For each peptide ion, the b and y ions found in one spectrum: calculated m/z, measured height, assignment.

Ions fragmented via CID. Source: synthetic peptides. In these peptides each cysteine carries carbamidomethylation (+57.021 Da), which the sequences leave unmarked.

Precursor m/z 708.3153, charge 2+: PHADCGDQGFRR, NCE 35
  Mz:235.119; int:13; label:b2
  Mz:306.156; int:4; label:b3
  Mz:331.220; int:1; label:y2
  Mz:421.183; int:31; label:b4
  Mz:441.164; int:1; label:b8^2+
  Mz:469.675; int:1; label:b9^2+
  Mz:478.288; int:1; label:y3
  Mz:498.227; int:46; label:y8^2+
  Mz:535.310; int:2; label:y4
  Mz:543.209; int:1; label:b10^2+
  Mz:555.741; int:2; label:y9^2+
  Mz:581.214; int:3; label:b5
  Mz:591.259; int:8; label:y10^2+
  Mz:621.259; int:4; label:b11^2+
  Mz:638.235; int:4; label:b6
  Mz:659.789; int:12; label:y11^2+
  Mz:663.369; int:95; label:y5
  Mz:753.262; int:100; label:b7
  Mz:778.395; int:1; label:y6
  Mz:835.417; int:2; label:y7
  Mz:881.321; int:2; label:b8
  Mz:938.342; int:1; label:b9
  Mz:995.448; int:39; label:y8
  Mz:1085.411; int:2; label:b10
  Mz:1110.474; int:2; label:y9
  Mz:1181.512; int:2; label:y10
  Mz:1241.512; int:9; label:b11

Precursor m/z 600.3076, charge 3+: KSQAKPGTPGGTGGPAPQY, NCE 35
  Mz:182.081; int:2; label:y1
  Mz:216.134; int:1; label:b2
  Mz:272.166; int:1; label:b5^2+
  Mz:310.140; int:1; label:y2
  Mz:344.193; int:1; label:b3
  Mz:349.203; int:1; label:b7^2+
  Mz:399.727; int:1; label:b8^2+
  Mz:407.193; int:25; label:y3
  Mz:415.230; int:1; label:b4
  Mz:448.253; int:1; label:b9^2+
  Mz:476.764; int:1; label:b10^2+
  Mz:478.230; int:1; label:y4
  Mz:505.275; int:1; label:b11^2+
  Mz:543.325; int:1; label:b5
  Mz:555.799; int:1; label:b12^2+
  Mz:575.282; int:1; label:y5
  Mz:612.820; int:1; label:b14^2+
  Mz:632.304; int:1; label:y6
  Mz:640.378; int:1; label:b6
  Mz:661.347; int:1; label:b15^2+
  Mz:689.325; int:1; label:y7
  Mz:692.846; int:1; label:y15^2+
  Mz:696.865; int:100; label:b16^2+
  Mz:697.399; int:100; label:b7
  Mz:745.392; int:3; label:b17^2+
  Mz:790.373; int:1; label:y8
  Mz:792.394; int:1; label:y17^2+
  Mz:798.447; int:1; label:b8
  Mz:809.421; int:41; label:b18^2+
  Mz:835.910; int:1; label:y18^2+
  Mz:847.394; int:1; label:y9
  Mz:895.500; int:1; label:b9
  Mz:1001.469; int:1; label:y11
  Mz:1256.591; int:1; label:y14

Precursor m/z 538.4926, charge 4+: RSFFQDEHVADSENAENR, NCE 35
  Mz:175.119; int:3; label:y1
  Mz:244.140; int:2; label:b2
  Mz:245.124; int:7; label:y4^2+
  Mz:289.162; int:33; label:y2
  Mz:302.146; int:43; label:y5^2+
  Mz:333.672; int:4; label:b5^2+
  Mz:366.667; int:1; label:y6^2+
  Mz:391.185; int:3; label:b6^2+
  Mz:391.209; int:3; label:b3
  Mz:406.528; int:1; label:b10^3+
  Mz:410.183; int:2; label:y7^2+
  Mz:414.522; int:1; label:y11^3+
  Mz:418.204; int:71; label:y3
  Mz:444.870; int:2; label:b11^3+
  Mz:455.706; int:1; label:b7^2+
  Mz:457.536; int:3; label:y12^3+
  Mz:467.697; int:66; label:y8^2+
  Mz:473.881; int:6; label:b12^3+
  Mz:489.242; int:40; label:y4
  Mz:495.878; int:4; label:y13^3+
  Mz:503.215; int:6; label:y9^2+
  Mz:516.895; int:30; label:b13^3+
  Mz:524.236; int:7; label:b8^2+
  Mz:538.277; int:1; label:b4
  Mz:552.749; int:1; label:y10^2+
  Mz:554.910; int:22; label:b14^3+
  Mz:573.770; int:9; label:b9^2+
  Mz:578.589; int:77; label:b15^3+
  Mz:587.587; int:6; label:y15^3+
  Mz:603.284; int:44; label:y5
  Mz:609.289; int:25; label:b10^2+
  Mz:621.603; int:8; label:b16^3+
  Mz:666.336; int:2; label:b5
  Mz:666.802; int:52; label:b11^2+
  Mz:710.318; int:38; label:b12^2+
  Mz:732.327; int:1; label:y6
  Mz:743.314; int:2; label:y13^2+
  Mz:774.839; int:100; label:b13^2+
  Mz:781.363; int:2; label:b6
  Mz:807.343; int:1; label:y14^2+
  Mz:819.359; int:1; label:y7
  Mz:831.861; int:49; label:b14^2+
  Mz:867.379; int:6; label:b15^2+
  Mz:910.405; int:1; label:b7
  Mz:931.901; int:1; label:b16^2+
  Mz:934.386; int:1; label:y8
  Mz:1047.464; int:1; label:b8
  Mz:1241.551; int:1; label:y11

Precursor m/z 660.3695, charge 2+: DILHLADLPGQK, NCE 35
  Mz:229.118; int:8; label:b2
  Mz:275.171; int:2; label:y2
  Mz:329.182; int:5; label:y6^2+
  Mz:332.193; int:2; label:y3
  Mz:332.195; int:2; label:b6^2+
  Mz:342.202; int:4; label:b3
  Mz:421.243; int:1; label:y8^2+
  Mz:429.246; int:78; label:y4
  Mz:446.250; int:4; label:b8^2+
  Mz:479.261; int:44; label:b4
  Mz:542.330; int:100; label:y5
  Mz:546.314; int:58; label:y10^2+
  Mz:587.317; int:9; label:b11^2+
  Mz:592.345; int:55; label:b5
  Mz:602.856; int:40; label:y11^2+
  Mz:663.382; int:1; label:b6
  Mz:728.394; int:76; label:y7
  Mz:778.409; int:73; label:b7
  Mz:841.478; int:71; label:y8
  Mz:891.493; int:58; label:b8
  Mz:978.537; int:27; label:y9
  Mz:988.546; int:4; label:b9
  Mz:1045.568; int:6; label:b10
  Mz:1091.621; int:5; label:y10
  Mz:1173.626; int:28; label:b11

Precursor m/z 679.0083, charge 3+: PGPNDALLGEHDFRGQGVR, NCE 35
  Mz:230.137; int:1; label:y4^2+
  Mz:252.134; int:1; label:b3
  Mz:274.187; int:1; label:y2
  Mz:331.209; int:1; label:y3
  Mz:336.699; int:1; label:y6^2+
  Mz:366.177; int:4; label:b4
  Mz:410.233; int:54; label:y7^2+
  Mz:459.267; int:1; label:y4
  Mz:467.746; int:2; label:y8^2+
  Mz:481.204; int:19; label:b5
  Mz:516.289; int:4; label:y5
  Mz:536.276; int:14; label:y9^2+
  Mz:551.270; int:1; label:b11^2+
  Mz:552.241; int:2; label:b6
  Mz:600.797; int:3; label:y10^2+
  Mz:608.783; int:1; label:b12^2+
  Mz:629.308; int:43; label:y11^2+
  Mz:665.325; int:4; label:b7
  Mz:672.390; int:1; label:y6
  Mz:682.318; int:1; label:b13^2+
  Mz:685.850; int:20; label:y12^2+
  Mz:742.392; int:33; label:y13^2+
  Mz:760.368; int:2; label:b14^2+
  Mz:778.409; int:100; label:b8
  Mz:788.879; int:1; label:b15^2+
  Mz:819.458; int:5; label:y7
  Mz:835.424; int:27; label:y15^2+
  Mz:835.431; int:27; label:b9
  Mz:852.908; int:1; label:b16^2+
  Mz:881.419; int:1; label:b17^2+
  Mz:892.445; int:16; label:y16^2+
  Mz:934.485; int:1; label:y8
  Mz:940.972; int:28; label:y17^2+
  Mz:964.473; int:3; label:b10
  Mz:1071.544; int:1; label:y9
  Mz:1101.532; int:1; label:b11
  Mz:1200.587; int:1; label:y10
  Mz:1216.559; int:10; label:b12
  Mz:1257.608; int:1; label:y11
  Mz:1576.750; int:1; label:b15

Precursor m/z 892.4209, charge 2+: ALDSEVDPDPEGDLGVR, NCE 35
  Mz:274.187; int:1; label:y2
  Mz:300.155; int:2; label:b3
  Mz:331.209; int:3; label:y3
  Mz:421.722; int:1; label:y8^2+
  Mz:444.293; int:6; label:y4
  Mz:479.235; int:1; label:y9^2+
  Mz:516.230; int:11; label:b5
  Mz:559.320; int:2; label:y5
  Mz:585.275; int:1; label:y11^2+
  Mz:615.298; int:19; label:b6
  Mz:616.341; int:12; label:y6
  Mz:634.810; int:1; label:y12^2+
  Mz:699.331; int:1; label:y13^2+
  Mz:730.325; int:39; label:b7
  Mz:742.847; int:3; label:y14^2+
  Mz:745.384; int:1; label:y7
  Mz:800.360; int:2; label:y15^2+
  Mz:827.378; int:1; label:b8
  Mz:842.437; int:39; label:y8
  Mz:856.902; int:1; label:y16^2+
  Mz:942.405; int:12; label:b9
  Mz:957.464; int:6; label:y9
  Mz:1039.458; int:1; label:b10
  Mz:1054.516; int:100; label:y10
  Mz:1168.500; int:6; label:b11
  Mz:1169.543; int:77; label:y11
  Mz:1225.522; int:1; label:b12
  Mz:1268.612; int:25; label:y12
  Mz:1340.549; int:4; label:b13
  Mz:1397.654; int:3; label:y13
  Mz:1453.633; int:5; label:b14
  Mz:1484.686; int:1; label:y14
  Mz:1510.654; int:1; label:b15
  Mz:1599.713; int:1; label:y15
  Mz:1609.723; int:5; label:b16

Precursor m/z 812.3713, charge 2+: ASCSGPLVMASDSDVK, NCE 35
  Mz:246.181; int:2; label:y2
  Mz:319.107; int:2; label:b3
  Mz:361.208; int:2; label:y3
  Mz:406.139; int:2; label:b4
  Mz:426.692; int:1; label:y8^2+
  Mz:448.240; int:5; label:y4
  Mz:463.161; int:5; label:b5
  Mz:476.226; int:1; label:y9^2+
  Mz:560.213; int:1; label:b6
  Mz:563.267; int:6; label:y5
  Mz:581.295; int:2; label:y11^2+
  Mz:609.805; int:2; label:y12^2+
  Mz:650.299; int:22; label:y6
  Mz:653.321; int:1; label:y13^2+
  Mz:673.297; int:6; label:b7
  Mz:721.336; int:33; label:y7
  Mz:733.337; int:35; label:y14^2+
  Mz:772.366; int:34; label:b8
  Mz:776.853; int:5; label:y15^2+
  Mz:852.377; int:100; label:y8
  Mz:903.406; int:13; label:b9
  Mz:951.445; int:22; label:y9
  Mz:974.443; int:10; label:b10
  Mz:1061.475; int:3; label:b11
  Mz:1064.529; int:2; label:y10
  Mz:1161.582; int:47; label:y11
  Mz:1176.502; int:5; label:b12
  Mz:1218.604; int:26; label:y12
  Mz:1263.534; int:2; label:b13
  Mz:1305.635; int:21; label:y13
  Mz:1378.561; int:6; label:b14
  Mz:1465.666; int:1; label:y14
  Mz:1477.630; int:6; label:b15

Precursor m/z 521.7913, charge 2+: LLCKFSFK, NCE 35
  Mz:147.113; int:1; label:y1
  Mz:227.175; int:11; label:b2
  Mz:258.154; int:1; label:b4^2+
  Mz:294.181; int:4; label:y2
  Mz:331.688; int:1; label:b5^2+
  Mz:375.204; int:1; label:b6^2+
  Mz:381.213; int:8; label:y3
  Mz:387.206; int:9; label:b3
  Mz:408.707; int:66; label:y6^2+
  Mz:448.739; int:1; label:b7^2+
  Mz:465.249; int:48; label:y7^2+
  Mz:515.301; int:2; label:b4
  Mz:528.282; int:12; label:y4
  Mz:656.377; int:21; label:y5
  Mz:662.369; int:4; label:b5
  Mz:749.401; int:4; label:b6
  Mz:816.407; int:100; label:y6
  Mz:896.470; int:10; label:b7
  Mz:929.491; int:7; label:y7